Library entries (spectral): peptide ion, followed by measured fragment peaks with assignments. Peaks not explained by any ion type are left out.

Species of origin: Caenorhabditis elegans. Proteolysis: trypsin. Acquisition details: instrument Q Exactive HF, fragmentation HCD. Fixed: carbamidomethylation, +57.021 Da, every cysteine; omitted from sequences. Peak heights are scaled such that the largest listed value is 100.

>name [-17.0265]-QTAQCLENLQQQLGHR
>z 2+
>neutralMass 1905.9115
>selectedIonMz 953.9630
(175.119, 68) y1, (200.103, 54) int(AQ), (266.112, 12) b3-18, (284.125, 14) b3, (289.095, 10) int(QC), (301.151, 51) int(TAQ), (312.179, 30) y2, (369.200, 89) y3
(403.166, 11) int(CLE), (412.183, 98) b4, (482.284, 52) y4, (572.215, 89) b5, (610.341, 44) y5, (685.301, 16) b6, (738.400, 60) y6, (866.461, 97) y7
(945.452, 15) p-17^2, (979.538, 36) y8, (1041.469, 47) b9, (1076.557, 10) y9-17, (1093.583, 79) y9, (1205.602, 28) y10-17, (1222.631, 100) y10, (1335.713, 43) y11
(1495.737, 28) y12
$$$$
Match probability: 99%

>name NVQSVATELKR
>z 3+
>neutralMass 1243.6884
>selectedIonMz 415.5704
(86.096, 100) imm(L/I), (87.055, 3) a1, (101.071, 28) imm(Q), (102.055, 10) imm(E), (175.119, 18) y1, (186.124, 56) a2, (200.139, 7) y3-17^2, (214.119, 9) b2
(240.134, 6) int(SVA-18), (258.144, 8) int(SVA), (297.155, 5) int(VQS-18), (303.213, 2) y2, (315.166, 2) int(VQS), (323.698, 3) y5^2, (325.151, 2) b3-17, (359.217, 5) y6^2
(386.205, 2) int(QSVA), (408.751, 2) y7^2, (452.269, 3) y8^2, (507.291, 12) y9-18^2, (507.788, 17) y9-17^2, (545.339, 9) y4, (646.390, 26) y5, (717.423, 23) y6
(816.494, 12) y7, (903.525, 3) y8
$$$$
Match probability: 99%

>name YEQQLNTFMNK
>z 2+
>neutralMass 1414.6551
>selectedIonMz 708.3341
(101.071, 42) imm(Q), (102.055, 7) imm(E), (120.081, 21) imm(F), (129.102, 27) y1-18, (130.086, 5) y1-17, (136.076, 100) imm(Y), (147.113, 13) y1, (240.098, 22) int(EQ-18)
(244.130, 4) y2-17, (257.124, 17) int(QQ), (258.109, 4) int(EQ), (261.155, 36) y2, (265.118, 78) a2, (293.113, 37) b2, (392.196, 28) y3, (421.170, 12) b3
(539.264, 19) y4, (549.229, 4) b4, (553.272, 4) y9-18^2, (640.312, 15) y5, (754.354, 33) y6, (867.440, 26) y7, (978.471, 11) y8-17, (995.486, 16) y8
(1106.524, 17) y9-17, (1123.544, 18) y9
$$$$
Match probability: 99%

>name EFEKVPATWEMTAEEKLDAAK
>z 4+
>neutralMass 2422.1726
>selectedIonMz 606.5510
(169.097, 7) int(PA), (173.092, 8) int(AT), (197.130, 6) int(VP), (201.124, 22) y2-17, (218.150, 10) y2, (229.118, 10) int(LD), (233.095, 27) int(MT), (240.133, 41) int(EK-18)
(249.123, 37) a2, (258.145, 7) int(EK), (259.107, 9) b2-18, (260.139, 21) int(TW-28), (261.089, 7) int(EM), (270.145, 9) int(PAT), (288.136, 40) int(TW), (289.187, 38) y3
(300.154, 7) int(LDA), (316.130, 24) int(WE), (339.201, 6) int(EKV-18), (357.212, 22) int(EKV), (371.191, 6) int(LDAA), (404.213, 10) y4, (443.239, 8) y8-18^2, (487.760, 8) y9^2
(516.245, 20) b4-18, (517.301, 19) y5, (529.282, 8) y10-18^2, (538.285, 45) y10^2, (603.807, 38) y11^2, (615.313, 100) b5-18, (633.324, 10) b5, (645.391, 21) y6
(659.322, 45) y12-18^2, (668.324, 45) y12^2, (761.368, 25) y13^2, (774.434, 29) y7, (783.404, 43) b7-18, (884.458, 35) b8-18, (902.463, 7) b8, (903.476, 35) y8
(974.518, 33) y9, (1057.539, 8) y10-18, (1075.566, 64) y10, (1206.597, 21) y11
$$$$
Match probability: 99%